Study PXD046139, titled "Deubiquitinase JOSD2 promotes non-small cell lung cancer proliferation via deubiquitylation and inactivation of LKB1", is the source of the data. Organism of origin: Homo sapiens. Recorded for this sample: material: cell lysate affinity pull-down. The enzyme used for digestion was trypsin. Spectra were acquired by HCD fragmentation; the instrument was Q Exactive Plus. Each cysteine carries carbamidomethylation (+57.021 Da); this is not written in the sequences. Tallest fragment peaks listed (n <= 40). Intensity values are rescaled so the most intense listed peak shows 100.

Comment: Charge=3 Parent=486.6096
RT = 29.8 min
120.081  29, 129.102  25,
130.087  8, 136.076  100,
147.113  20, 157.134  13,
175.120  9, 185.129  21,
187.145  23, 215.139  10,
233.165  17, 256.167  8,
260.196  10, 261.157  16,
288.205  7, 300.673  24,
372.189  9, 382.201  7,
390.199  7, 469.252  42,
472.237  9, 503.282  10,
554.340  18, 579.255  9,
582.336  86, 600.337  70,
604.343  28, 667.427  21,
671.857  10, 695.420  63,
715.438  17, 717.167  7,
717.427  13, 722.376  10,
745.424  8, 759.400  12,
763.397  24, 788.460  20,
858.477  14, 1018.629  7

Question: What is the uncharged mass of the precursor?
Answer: Neutral mass = 3 × (m/z − 1.00728) = 1456.807 Da.

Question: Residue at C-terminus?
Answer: That is lysine (K).

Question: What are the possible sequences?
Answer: RPSQLLYPLENK
Match confidence: near certain, 99%
Competing matches: none in contention

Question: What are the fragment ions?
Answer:
m/z 147.113: y(1)+
m/z 261.157: y(2)+
m/z 390.199: y(3)+
m/z 503.282: y(4)+
m/z 600.337: y(5)+
m/z 300.673: y(5)++
m/z 763.397: y(6)+
m/z 382.201: y(6)++
m/z 469.252: b(4)+
m/z 582.336: b(5)+
m/z 695.420: b(6)+
m/z 858.477: b(7)+
m/z 129.102: y(1)-H2O+
m/z 130.087: y(1)-NH3+
m/z 372.189: y(3)-H2O+
m/z 554.340: a(5)+
m/z 667.427: a(6)+
m/z 136.076: imm. Y

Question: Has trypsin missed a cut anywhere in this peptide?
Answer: It has none.

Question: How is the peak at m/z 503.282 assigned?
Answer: m/z 503.282, ion y(4)+, the last 4 residues (LENK), charge 1+.

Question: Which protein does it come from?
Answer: rRNA N(6)-adenosine-methyltransferase ZCCHC4 (ZCCHC4, Q9H5U6), residues 156 to 167.